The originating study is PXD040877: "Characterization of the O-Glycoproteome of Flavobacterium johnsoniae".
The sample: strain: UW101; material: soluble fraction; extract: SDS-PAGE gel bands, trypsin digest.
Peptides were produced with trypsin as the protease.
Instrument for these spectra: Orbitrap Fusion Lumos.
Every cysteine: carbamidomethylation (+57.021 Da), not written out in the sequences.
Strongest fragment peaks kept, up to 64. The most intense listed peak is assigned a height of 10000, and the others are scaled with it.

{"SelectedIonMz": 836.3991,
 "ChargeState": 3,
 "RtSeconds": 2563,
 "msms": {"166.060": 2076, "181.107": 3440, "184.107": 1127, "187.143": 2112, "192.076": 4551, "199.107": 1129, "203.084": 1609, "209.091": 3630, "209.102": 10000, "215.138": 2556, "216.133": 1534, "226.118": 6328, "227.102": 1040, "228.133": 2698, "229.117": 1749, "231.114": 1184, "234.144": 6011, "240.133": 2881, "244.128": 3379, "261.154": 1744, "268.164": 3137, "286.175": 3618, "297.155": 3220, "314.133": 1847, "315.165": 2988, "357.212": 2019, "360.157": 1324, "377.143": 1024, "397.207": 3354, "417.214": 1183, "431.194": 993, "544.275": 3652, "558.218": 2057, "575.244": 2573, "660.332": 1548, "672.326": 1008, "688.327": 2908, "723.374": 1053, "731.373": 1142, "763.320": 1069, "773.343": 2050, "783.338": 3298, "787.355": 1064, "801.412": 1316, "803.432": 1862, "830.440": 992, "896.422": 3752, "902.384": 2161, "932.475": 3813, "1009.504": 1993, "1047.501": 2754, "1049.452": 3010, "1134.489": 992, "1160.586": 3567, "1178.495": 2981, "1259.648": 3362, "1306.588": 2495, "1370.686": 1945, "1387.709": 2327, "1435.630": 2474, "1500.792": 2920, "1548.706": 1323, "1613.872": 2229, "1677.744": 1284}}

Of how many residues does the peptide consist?
The peptide is 21 residues long.

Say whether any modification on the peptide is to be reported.
No modification to report.

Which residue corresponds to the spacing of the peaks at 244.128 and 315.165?
The gap amounts to 71.037; the matching residue is alanine (A) at residue mass 71.037.

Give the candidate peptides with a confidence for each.
DKATLAMVELEKEFENDFYSK
Reliability: 0.99
Next best: none

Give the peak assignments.
- y2, 234.144
- y3, 397.207
- y3++, 199.107
- y4, 544.275
- y6, 773.343
- y7, 902.384
- y8, 1049.452
- y9, 1178.495
- y10, 1306.588
- y11, 1435.630
- y12, 1548.706
- y13, 1677.744
- b2, 244.128
- b3, 315.165
- b7, 731.373
- b8, 830.440
- b2-H2O, 226.118
- b2-NH3, 227.102
- b3-H2O, 297.155
- a2, 216.133
- internal ATL-H2O, 268.164
- internal ATL, 286.175
- internal ATLA, 357.212
- internal MVE, 360.157
- internal NDF, 377.143
- internal TLAM, 417.214
- internal AMVE, 431.194
Likely co-fragmented peptide: AHPDTFNILLQVLDEGRLTDNK/3 at m/z 837.10, with b2 209.102, y2 261.154, b7 783.338, y7 803.432, b8 896.422, y8 932.475, b9 1009.504, y9 1047.501, y10 1160.586, y11 1259.648, y12 1387.709, y13 1500.792, y14 1613.872